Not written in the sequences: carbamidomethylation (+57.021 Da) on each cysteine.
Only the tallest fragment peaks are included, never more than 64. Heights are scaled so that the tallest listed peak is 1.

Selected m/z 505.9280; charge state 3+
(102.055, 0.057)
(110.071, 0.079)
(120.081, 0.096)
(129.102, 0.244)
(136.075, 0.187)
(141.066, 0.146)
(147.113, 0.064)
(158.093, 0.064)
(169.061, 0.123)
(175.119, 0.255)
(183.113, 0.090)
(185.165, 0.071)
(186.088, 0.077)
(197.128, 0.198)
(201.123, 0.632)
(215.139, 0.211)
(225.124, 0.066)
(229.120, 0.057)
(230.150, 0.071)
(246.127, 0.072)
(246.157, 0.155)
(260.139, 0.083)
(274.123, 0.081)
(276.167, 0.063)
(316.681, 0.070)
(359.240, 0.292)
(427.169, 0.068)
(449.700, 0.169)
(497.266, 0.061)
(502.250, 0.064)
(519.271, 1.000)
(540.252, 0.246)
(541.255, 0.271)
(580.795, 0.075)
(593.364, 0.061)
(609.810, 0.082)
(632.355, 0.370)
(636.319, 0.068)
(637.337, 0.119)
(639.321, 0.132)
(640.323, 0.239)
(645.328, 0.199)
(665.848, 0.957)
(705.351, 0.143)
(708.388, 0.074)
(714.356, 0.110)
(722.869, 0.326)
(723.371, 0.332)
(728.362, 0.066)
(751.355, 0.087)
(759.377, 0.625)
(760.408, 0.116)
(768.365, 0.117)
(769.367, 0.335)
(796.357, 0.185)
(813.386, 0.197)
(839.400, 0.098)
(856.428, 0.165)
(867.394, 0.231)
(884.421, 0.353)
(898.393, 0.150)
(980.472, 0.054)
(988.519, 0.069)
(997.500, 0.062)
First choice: ANGLRDEGALCLAR (0.99)
Modified residues: only the fixed ones | Formula: C61H106N22O21S | Cleavages seen: 11 of 13 | Source protein: Protein NLRC3 (KIW84_023345, A0A9D4YDX6) | Position in protein: 520-533 | Protein's organism: Pisum sativum | Order not shown by the fragments: R5-E7
Matched peaks:
175.119 → y1 +R
246.157 → y2 +A
359.240 → y3 +L
519.271 → y4 +C
260.139 → y4²⁺
632.355 → y5 +L
316.681 → y5²⁺
760.408 → y7 +GA
580.795 → y10²⁺ +RDE
637.337 → y11²⁺ +L
665.848 → y12²⁺ +G
722.869 → y13²⁺ +N
186.088 → b2 +AN
813.386 → b8
884.421 → b9 +A
997.500 → b10 +L
714.356 → y13-NH3²⁺
169.061 → b2-NH3
796.357 → b8-NH3
867.394 → b9-NH3
980.472 → b10-NH3
158.093 → a2
856.428 → a9
246.127 → int LC-CO
274.123 → int LC
102.055 → imm(E)
723.371 → y13²⁺ M+1

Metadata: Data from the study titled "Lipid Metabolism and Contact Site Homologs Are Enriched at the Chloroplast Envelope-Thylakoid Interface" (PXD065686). Sample source (organism): Lathyrus oleraceus. Conditions of this sample: material: chloroplast membrane fraction; extract: sucrose gradient membrane fraction, in-gel tryptic digest. The proteins had been digested by trypsin. Instrument = Orbitrap Eclipse.